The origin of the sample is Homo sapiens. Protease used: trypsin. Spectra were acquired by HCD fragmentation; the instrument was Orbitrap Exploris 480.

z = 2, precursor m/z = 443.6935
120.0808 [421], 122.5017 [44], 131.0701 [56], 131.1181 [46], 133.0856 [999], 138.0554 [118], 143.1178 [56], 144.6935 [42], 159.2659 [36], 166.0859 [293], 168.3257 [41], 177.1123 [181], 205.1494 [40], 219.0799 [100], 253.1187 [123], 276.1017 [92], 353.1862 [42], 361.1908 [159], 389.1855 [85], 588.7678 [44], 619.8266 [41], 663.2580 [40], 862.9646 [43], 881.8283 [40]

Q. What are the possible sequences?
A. AM[+15.9949]GIMNSF - 0.99

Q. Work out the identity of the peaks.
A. [(166.0859, "y(1)"), (253.1187, "y(2)"), (219.0799, "b(2)"), (276.1017, "b(3)"), (389.1855, "b(4)"), (361.1908, "a(4)"), (120.0808, "imm F")]

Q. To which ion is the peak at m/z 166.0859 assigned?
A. m/z: 166.0859 | Ion: y(1) | Description: the last residue (F), charge 1+

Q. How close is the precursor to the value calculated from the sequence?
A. Computed m/z 443.6935, giving 0.0 ppm error.

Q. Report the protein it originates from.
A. Histone H2B type 3-B (H2BC26, Q8N257), residues 59 to 66; number of other genes with the same peptide: 15.